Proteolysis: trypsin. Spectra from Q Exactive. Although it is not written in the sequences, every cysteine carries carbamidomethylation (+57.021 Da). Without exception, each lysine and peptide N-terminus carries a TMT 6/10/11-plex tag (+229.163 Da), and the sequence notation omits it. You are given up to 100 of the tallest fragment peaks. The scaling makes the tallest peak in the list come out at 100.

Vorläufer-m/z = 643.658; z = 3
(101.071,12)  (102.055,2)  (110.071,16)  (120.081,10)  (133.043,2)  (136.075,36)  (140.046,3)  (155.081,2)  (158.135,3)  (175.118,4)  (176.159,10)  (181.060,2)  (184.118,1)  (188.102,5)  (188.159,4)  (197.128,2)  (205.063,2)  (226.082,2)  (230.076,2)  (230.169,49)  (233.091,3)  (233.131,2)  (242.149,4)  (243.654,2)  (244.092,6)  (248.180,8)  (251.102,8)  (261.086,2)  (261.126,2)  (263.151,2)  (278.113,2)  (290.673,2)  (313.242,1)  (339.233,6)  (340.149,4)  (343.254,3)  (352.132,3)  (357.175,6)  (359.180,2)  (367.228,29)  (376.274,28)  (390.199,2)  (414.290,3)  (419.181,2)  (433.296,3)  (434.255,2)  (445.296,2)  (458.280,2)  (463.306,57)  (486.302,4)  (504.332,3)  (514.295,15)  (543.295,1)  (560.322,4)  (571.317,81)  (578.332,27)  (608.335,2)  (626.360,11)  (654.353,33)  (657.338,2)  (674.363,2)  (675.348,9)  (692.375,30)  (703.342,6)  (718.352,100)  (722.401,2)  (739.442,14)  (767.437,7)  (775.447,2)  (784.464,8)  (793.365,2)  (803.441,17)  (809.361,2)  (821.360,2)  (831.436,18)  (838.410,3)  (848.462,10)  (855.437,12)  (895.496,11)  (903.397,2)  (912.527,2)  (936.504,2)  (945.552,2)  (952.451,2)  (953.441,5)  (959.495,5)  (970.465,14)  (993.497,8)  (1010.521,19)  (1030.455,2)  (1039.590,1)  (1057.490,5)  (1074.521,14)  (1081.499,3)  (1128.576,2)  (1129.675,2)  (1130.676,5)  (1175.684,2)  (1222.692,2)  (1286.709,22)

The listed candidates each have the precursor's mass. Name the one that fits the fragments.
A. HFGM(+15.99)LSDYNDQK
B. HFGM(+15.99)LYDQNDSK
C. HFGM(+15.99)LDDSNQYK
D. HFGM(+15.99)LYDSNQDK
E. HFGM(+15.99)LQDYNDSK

The peptide is HFGM(+15.99)LQDYNDSK (E). Matching b and y ions: 8 for A, 10 for B, 7 for C, 7 for D and 14 for E.

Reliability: 99%
Annotated peaks: 101.071 immonium Q; 110.071 immonium H; 120.081 immonium F; 136.075 immonium Y; 184.118 b1++; 205.063 int GM(+15.99); 230.076 int ND; 230.169 tag ion; 233.131 int M(+15.99)L-CO; 242.149 int LQ; 244.092 int QD; 261.126 int M(+15.99)L; 278.113 int YN; 339.233 a1+; 352.132 int FGM(+15.99); 357.175 int LQD; 367.228 b1+; 376.274 y1+; 445.296 y2-H2O+; 463.306 y2+; 486.302 a2+; 514.295 b2+; 560.322 y3-H2O+; 571.317 b3+; 578.332 y3+; 654.353 b4-CH4SO+; 674.363 y4-H2O+; 675.348 y4-NH3+; 692.375 y4+; 718.352 b4+; 767.437 b5-CH4SO+; 803.441 a5+; 831.436 b5+; 838.410 y5-NH3+; 855.437 y5+; 895.496 b6-CH4SO+; 952.451 y6-H2O+; 953.441 y6-NH3+; 959.495 b6+; 970.465 y6+; 1010.521 b7-CH4SO+; 1057.490 b7-NH3+; 1074.521 b7+; 1081.499 y7-NH3+